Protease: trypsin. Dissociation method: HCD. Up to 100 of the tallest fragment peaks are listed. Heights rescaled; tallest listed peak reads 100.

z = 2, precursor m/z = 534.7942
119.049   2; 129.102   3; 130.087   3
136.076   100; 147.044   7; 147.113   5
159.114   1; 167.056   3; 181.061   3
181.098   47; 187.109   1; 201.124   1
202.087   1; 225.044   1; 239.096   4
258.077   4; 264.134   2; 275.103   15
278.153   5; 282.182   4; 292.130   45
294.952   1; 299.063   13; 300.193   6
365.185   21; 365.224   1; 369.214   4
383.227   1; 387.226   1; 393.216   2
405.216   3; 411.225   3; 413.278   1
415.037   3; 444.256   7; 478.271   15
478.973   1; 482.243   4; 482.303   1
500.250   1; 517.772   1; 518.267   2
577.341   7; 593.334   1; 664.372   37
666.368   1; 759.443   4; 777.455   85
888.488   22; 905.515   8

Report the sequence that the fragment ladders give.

Neutral mass 1067.574 Da (precursor m/z 534.7942, 2+).

Start at 19.018 (water plus a proton) and follow the y series from the C-terminus:
y1 147.113: +128.095 = K
y2 278.153: +131.040 = M
y3 365.185: +87.032 = S
y4 478.271: +113.086 = L/I
y5 577.341: +99.070 = V
y6 664.372: +87.031 = S
y7 777.455: +113.083 = L/I
y8 905.515: +128.060 = Q
MH+ minus the last y ion: 163.07 = Y

Stepping through the b ions from the N-terminus, beginning from a proton (1.007):
b2 292.130: +291.123 = a gap, perhaps Q + Y
b3 405.216: +113.086 = L/I

The assignment is YQLSVLSMK, and calculation gives its mass as 1067.569 Da. Telling L from I takes more than these masses.

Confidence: 99%
Ion assignments:
  136.076 imm(Y)
  777.455 y7+
  292.130 b2+
  664.372 y6+
  888.488 y8-NH3+
  365.185 y3+
  275.103 b2-NH3+
  478.271 y4+
  905.515 y8+
  577.341 y5+
  444.256 y8-H2O++
  300.193 internal LSV
  147.113 y1+
  278.153 y2+
  282.182 internal LSV-H2O
  759.443 y7-H2O+
  129.102 y1-H2O+
  405.216 b3+
  130.087 y1-NH3+
  264.134 a2+
  201.124 internal LS
  187.109 internal SV
  159.114 internal SV-CO
  413.278 internal LSVL
  387.226 internal SVLS